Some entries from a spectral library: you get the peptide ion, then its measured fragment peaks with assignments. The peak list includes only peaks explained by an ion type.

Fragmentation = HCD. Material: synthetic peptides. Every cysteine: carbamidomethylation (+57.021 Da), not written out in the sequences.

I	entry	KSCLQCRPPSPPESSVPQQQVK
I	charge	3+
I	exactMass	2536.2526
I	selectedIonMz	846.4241
101.070[8%] [Imm-Q]
129.102[66%] [y1-H2O]
130.086[10%] [y1-NH3]
147.113[23%] [y1]
216.134[9%] [b2]
226.119[22%] [internal PQ]
243.144[9%] [y4-NH3++]
246.181[23%] [y2]
248.070[6%] [internal SC]
257.125[5%] [internal QQ]
354.177[32%] [internal PQQ]
356.229[7%] [y3-H2O]
357.213[11%] [y3-NH3]
361.156[6%] [internal SCL]
374.239[15%] [y3]
482.234[28%] [internal PQQQ]
485.271[10%] [y4-NH3]
502.301[11%] [y4]
515.755[5%] [b8++]
581.308[13%] [internal PQQQV]
597.292[8%] [internal PPESSV]
599.297[9%] [b5-H2O]
607.790[21%] [b10++]
617.309[8%] [b5]
656.316[8%] [b11++]
662.348[47%] [y12++]
710.388[10%] [y6-NH3]
727.409[92%] [y6]
769.370[14%] [b13++]
802.921[12%] [y15++]
826.476[6%] [y7]
840.750[46%] [precursor-NH3+++]
856.401[21%] [b15++]
880.970[8%] [y16++]
896.928[30%] [b16-H2O++]
905.933[100%] [b16++]
933.445[11%] [b7]
960.986[27%] [y17++]
1000.540[10%] [y9]
1009.986[5%] [b18-NH3++]
1016.505[13%] [y18-NH3++]
1018.489[21%] [b18++]
1025.009[19%] [y18++]
1081.558[18%] [y19++]
1082.531[27%] [b19++]
1137.554[6%] [b20-H2O++]
1146.557[10%] [b20++]
1161.565[17%] [y20++]
1187.589[5%] [b21-NH3++]
1196.087[6%] [b21++]
1196.576[24%] [b10-H2O]
1197.561[16%] [b10-NH3]
1205.093[35%] [y21++]
1205.589[57%] [y21++ M+1]
1214.555[14%] [b10]
1226.643[12%] [y11]
1323.691[15%] [y12]
$$$$
Probability: 0.99

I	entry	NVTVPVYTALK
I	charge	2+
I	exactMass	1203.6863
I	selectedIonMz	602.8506
147.113[1%] [y1]
173.128[2%] [internal VT-CO]
183.113[1%] [internal VT-H2O]
186.124[78%] [a2]
201.123[2%] [internal VT]
214.119[43%] [b2]
260.197[1%] [y2]
287.171[1%] [a3]
297.156[35%] [b3-H2O]
315.166[13%] [b3]
331.233[1%] [y3]
396.227[38%] [b4-H2O]
414.234[2%] [b4]
432.282[2%] [y4]
445.771[1%] [y8++]
532.276[3%] [internal PVYTA]
645.362[4%] [internal PVYTAL]
694.412[1%] [y6]
773.457[1%] [y7-H2O]
791.466[100%] [y7]
890.535[17%] [y8]
991.582[83%] [y9]
$$$$
Probability: 0.99

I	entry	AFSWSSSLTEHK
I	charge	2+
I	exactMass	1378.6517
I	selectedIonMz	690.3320
102.055[19%] [Imm-E]
110.071[68%] [Imm-H]
120.081[99%] [Imm-F]
129.102[33%] [y1-H2O]
147.112[33%] [y1]
159.091[68%] [Imm-W]
191.118[100%] [a2]
219.113[54%] [b2]
266.162[23%] [y2-H2O]
284.172[60%] [y2]
306.146[17%] [b3]
514.260[30%] [y4]
783.399[12%] [y7-H2O]
801.412[36%] [y7]
870.433[14%] [y8-H2O]
888.445[87%] [y8]
1161.547[27%] [y10]
$$$$
Probability: 0.99

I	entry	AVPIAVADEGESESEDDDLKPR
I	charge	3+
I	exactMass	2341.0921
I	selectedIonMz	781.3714
102.055[8%] [Imm-E]
143.118[38%] [a2]
171.113[22%] [b2]
175.119[8%] [y1]
183.149[100%] [internal PI-CO]
185.128[7%] [internal IA]
187.071[11%] [internal AD]
189.087[3%] [internal ES-CO]
199.072[5%] [internal ES-H2O]
211.144[53%] [internal PI]
217.081[8%] [internal ES]
242.150[5%] [internal AVA]
245.077[4%] [internal DE]
257.179[6%] [y4++]
268.165[9%] [b3]
272.172[68%] [y2]
282.181[70%] [internal PIA]
286.141[4%] [internal VAD]
298.102[3%] [internal ADE-H2O]
302.099[3%] [internal DEG]
316.114[7%] [internal ADE]
357.179[5%] [internal AVAD]
381.249[23%] [b4]
400.268[19%] [y3]
424.291[6%] [a5]
429.722[4%] [y7++]
452.286[16%] [b5]
485.236[3%] [y8-H2O++]
513.350[27%] [y4]
537.755[8%] [y9++]
567.312[11%] [internal PIAVAD]
602.279[3%] [y10++]
628.379[13%] [y5]
645.793[11%] [y11++]
724.671[17%] [y20+++]
729.822[3%] [y13-H2O++]
738.826[20%] [y13++]
743.410[17%] [y6]
794.349[8%] [y14-H2O++]
803.347[19%] [y14++]
858.433[25%] [y7]
860.859[22%] [y15++]
887.371[7%] [y16-H2O++]
896.379[45%] [y16++]
936.913[3%] [y17-H2O++]
945.915[26%] [y17++]
969.453[5%] [y8-H2O]
972.439[6%] [y18-H2O++]
972.920[5%] [y18-NH3++]
981.433[62%] [y18++]
987.477[15%] [y8]
1037.965[9%] [y19++]
1038.475[14%] [y19++ M+1]
1074.504[36%] [y9]
1086.502[13%] [y20++]
1185.542[5%] [y10-H2O]
1203.546[12%] [y10]
1290.590[28%] [y11]
1419.617[5%] [y12]
1476.650[12%] [y13]
1605.672[5%] [y14]
1720.729[4%] [y15]
$$$$
Probability: 0.99

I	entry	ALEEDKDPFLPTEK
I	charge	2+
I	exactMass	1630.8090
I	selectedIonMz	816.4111
129.103[7%] [y1-H2O]
130.086[2%] [y1-NH3]
147.113[8%] [y1]
157.134[15%] [a2]
185.129[20%] [b2]
199.107[2%] [internal PT]
241.080[2%] [internal EE-H2O]
244.128[3%] [internal DK]
258.145[5%] [y2-H2O]
259.093[3%] [internal EE]
276.155[8%] [y2]
286.174[1%] [a3]
310.139[6%] [internal PTE-H2O]
314.170[9%] [b3]
328.150[4%] [internal PTE]
356.108[3%] [internal EED-H2O]
360.155[2%] [internal DPF]
372.174[2%] [internal LEE]
374.120[4%] [internal EED]
377.203[4%] [y3]
443.218[6%] [b4]
456.247[14%] [y4-H2O]
473.242[3%] [internal DPFL]
474.256[100%] [y4]
537.796[2%] [y9++]
556.310[1%] [internal PFLPT]
558.239[10%] [b5]
587.342[12%] [y5]
595.309[3%] [y10++]
650.830[5%] [y11-H2O++]
651.323[3%] [y11-NH3++]
659.833[9%] [y11++]
685.351[1%] [internal PFLPTE]
686.339[5%] [b6]
715.347[10%] [y12-H2O++]
715.840[7%] [y12-NH3++]
724.353[23%] [y12++]
780.895[8%] [y13++]
783.359[5%] [b7-H2O]
801.363[49%] [b7]
807.410[20%] [precursor-H2O++]
831.461[59%] [y7]
928.476[3%] [y8-H2O]
946.487[21%] [y8]
1045.482[8%] [b9]
1074.583[12%] [y9]
1130.570[4%] [a10]
1140.561[5%] [b10-H2O]
1158.568[57%] [b10]
1189.613[13%] [y10]
1300.650[2%] [y11-H2O]
1301.657[2%] [y11-H2O M+1]
1318.659[9%] [y11]
1356.661[3%] [b12]
1430.670[2%] [y12-NH3]
1447.698[8%] [y12]
1485.709[4%] [b13]
$$$$
Probability: 0.99

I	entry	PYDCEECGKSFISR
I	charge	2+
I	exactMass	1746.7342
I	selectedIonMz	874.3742
133.042[8%] [Imm-C(cam)]
136.075[16%] [Imm-Y]
175.119[38%] [y1]
233.129[94%] [a2]
245.122[9%] [y2-NH3]
261.123[31%] [b2]
262.151[35%] [y2]
276.063[10%] [internal DC]
375.231[14%] [y3]
376.150[70%] [b3]
419.119[10%] [internal CEE]
477.743[7%] [y8++]
508.183[16%] [a4]
522.306[24%] [y4]
536.177[22%] [b4]
579.151[7%] [internal CEEC]
609.336[68%] [y5]
637.224[7%] [a5]
665.224[18%] [b5]
677.797[6%] [y11-H2O++]
686.800[50%] [y11++]
735.313[10%] [y12-H2O++]
735.795[7%] [y12-NH3++]
737.422[16%] [y6]
744.318[57%] [y12++]
776.260[6%] [b6-H2O]
794.260[16%] [b6]
794.443[63%] [y7]
816.848[8%] [y13-H2O++]
825.852[67%] [y13++]
865.860[23%] [precursor-NH3++]
936.467[6%] [y8-H2O]
954.481[100%] [y8]
1065.505[10%] [y9-H2O]
1083.523[86%] [y9]
1139.424[10%] [b9]
1194.549[8%] [y10-H2O]
1212.567[48%] [y10]
1226.447[10%] [b10]
1372.603[47%] [y11]
1469.610[11%] [y12-H2O]
1470.571[8%] [y12-NH3]
1486.615[10%] [b12]
1487.621[84%] [y12]
1650.667[17%] [y13]
$$$$
Probability: 0.99